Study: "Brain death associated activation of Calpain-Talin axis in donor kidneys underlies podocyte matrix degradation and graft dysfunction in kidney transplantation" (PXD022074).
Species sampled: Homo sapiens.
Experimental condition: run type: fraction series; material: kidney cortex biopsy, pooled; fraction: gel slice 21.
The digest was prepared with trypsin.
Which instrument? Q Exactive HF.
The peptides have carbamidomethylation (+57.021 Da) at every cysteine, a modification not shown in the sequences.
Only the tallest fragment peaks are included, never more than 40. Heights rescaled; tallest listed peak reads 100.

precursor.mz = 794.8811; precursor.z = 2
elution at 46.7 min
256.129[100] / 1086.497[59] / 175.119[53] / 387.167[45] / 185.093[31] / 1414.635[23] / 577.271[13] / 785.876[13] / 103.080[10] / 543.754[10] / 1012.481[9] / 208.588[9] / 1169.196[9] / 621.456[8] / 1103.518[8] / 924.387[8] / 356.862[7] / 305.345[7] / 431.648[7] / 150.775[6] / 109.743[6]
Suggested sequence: [+42.0106]-AAAMVPGRSESWER - 0.90
Modified residues: acetylation on the N-terminus
Elemental formula: C67H105N21O22S
Monoisotopic mass: 1587.7464 Da
Explained intensity: 83%
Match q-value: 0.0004
Species: Homo sapiens
Labelled peaks: y1 +R = 175.12, y4 +SWE = 577.27, y9 = 1103.52, b2 +[+42.0106]-AA = 185.09, b3 +A = 256.13, b4 +M = 387.17, b10 = 1012.48, b13 +SWE = 1414.64, y9-17 = 1086.50, y9-17(2+) = 543.75, precursor-18(2+) = 785.88